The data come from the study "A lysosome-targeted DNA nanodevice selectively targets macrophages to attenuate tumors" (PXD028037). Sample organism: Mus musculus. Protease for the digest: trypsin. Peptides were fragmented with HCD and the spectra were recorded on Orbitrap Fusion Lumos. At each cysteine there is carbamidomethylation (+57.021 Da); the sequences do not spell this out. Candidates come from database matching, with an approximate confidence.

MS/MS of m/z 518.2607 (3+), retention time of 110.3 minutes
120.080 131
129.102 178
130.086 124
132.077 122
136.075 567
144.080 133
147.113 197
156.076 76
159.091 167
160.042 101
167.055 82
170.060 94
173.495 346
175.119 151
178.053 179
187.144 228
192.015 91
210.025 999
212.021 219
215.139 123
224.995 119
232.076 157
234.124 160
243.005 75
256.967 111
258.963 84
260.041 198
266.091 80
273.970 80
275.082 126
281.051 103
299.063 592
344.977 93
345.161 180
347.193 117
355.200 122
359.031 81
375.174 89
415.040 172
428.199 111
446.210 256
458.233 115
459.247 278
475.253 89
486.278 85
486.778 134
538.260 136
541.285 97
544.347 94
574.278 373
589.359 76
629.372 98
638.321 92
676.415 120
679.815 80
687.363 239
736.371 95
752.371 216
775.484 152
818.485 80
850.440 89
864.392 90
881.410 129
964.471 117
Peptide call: TICAILENYQAEK (99%)
Modifications: only the fixed ones
Precursor mass error: -0.0 ppm
Share of listed intensity explained: 29%
Bond coverage: 9 of 12
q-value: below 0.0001
Taxon: Mus musculus
Observed mass: 1551.760 Da
Fragment ions: 136.08 is Y immonium; 446.21 is b4; 187.14 is a2; 752.37 is y6; 147.11 is y1; 345.16 is ICA internal; 129.10 is y1-H2O; 881.41 is y7; 130.09 is y1-NH3; 215.14 is b2; 347.19 is y3; 458.23 is y4-NH3; 428.20 is b4-H2O; 541.29 is b5-H2O; 638.32 is y5; 864.39 is y7-NH3; 475.25 is y4; 375.17 is b3
Another precursor seems to contribute: NCWQNYLDFHR, 3+, precursor 518.23. Ions: 175.12 is y1; 275.08 is b2; 459.25 is y3; 574.28 is y4; 687.36 is y5; 964.47 is y7